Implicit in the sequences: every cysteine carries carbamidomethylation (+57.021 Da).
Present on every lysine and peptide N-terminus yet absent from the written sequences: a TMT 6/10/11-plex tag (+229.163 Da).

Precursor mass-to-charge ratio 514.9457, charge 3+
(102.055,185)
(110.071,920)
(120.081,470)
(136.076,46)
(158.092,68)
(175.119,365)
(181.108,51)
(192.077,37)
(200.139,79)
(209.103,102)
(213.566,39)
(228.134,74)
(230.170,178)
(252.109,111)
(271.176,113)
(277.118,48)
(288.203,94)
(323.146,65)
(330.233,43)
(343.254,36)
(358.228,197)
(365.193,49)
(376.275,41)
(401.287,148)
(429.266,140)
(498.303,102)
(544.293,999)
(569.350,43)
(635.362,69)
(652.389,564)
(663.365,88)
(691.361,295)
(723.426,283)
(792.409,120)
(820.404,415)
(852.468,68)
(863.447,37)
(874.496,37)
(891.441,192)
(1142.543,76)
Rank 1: QADFEAHNILR (firm)
Calculated monoisotopic mass: 1541.8153 Da
Intensity explained: 96%
Precursor neutral mass: 1541.815 Da
Order not fixed by the main ion series: H7-N8
Peak identities:
mz,ion
102.055,imm(E)
110.071,imm(H)
120.081,imm(F)
158.092,y1-NH3
175.119,y1
181.108,int. AH-CO
200.139,int. NI-CO
209.103,int. AH
228.134,int. NI
230.170,cleaved tag
252.109,int. HN
271.176,y2-NH3
277.118,int. FE
288.203,y2
323.146,int. AHN
330.233,a1
358.228,b1
365.193,int. HNI
401.287,y3
429.266,b2
498.303,y4-NH3
544.293,b3
635.362,y5-NH3
652.389,y5
663.365,a4
691.361,b4
723.426,y6
792.409,a5
820.404,b5
852.468,y7
863.447,a6
891.441,b6
1142.543,b8

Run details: Organism of origin: Homo sapiens. Conditions of this sample: material: esophageal biopsy; multiplexed: Barrett's esophagus, paired adjacent normal and non-Barrett's control biopsies. The protein sample was treated with trypsin for digestion. Acquisition instrument: Q Exactive HF-X. These are deconvoluted peaks, so an ion of higher charge, the precursor included, can appear at its 1+ m/z.